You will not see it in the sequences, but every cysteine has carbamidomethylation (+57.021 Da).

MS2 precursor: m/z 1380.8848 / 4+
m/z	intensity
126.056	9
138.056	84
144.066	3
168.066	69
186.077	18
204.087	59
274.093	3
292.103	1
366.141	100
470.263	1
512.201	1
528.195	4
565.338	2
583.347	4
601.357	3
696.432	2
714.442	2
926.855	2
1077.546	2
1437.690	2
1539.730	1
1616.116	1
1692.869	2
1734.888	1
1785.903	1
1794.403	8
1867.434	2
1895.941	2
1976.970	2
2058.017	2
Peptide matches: none found

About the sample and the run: The sample comes from Homo sapiens. Conditions of this sample: strain: A375 melanoma cell line; material: cells; extract: streptavidin enrichment of biotinylated proteins. Proteins were cut into peptides with trypsin. The measurements used Q Exactive as the mass spectrometer and HCD for fragmentation.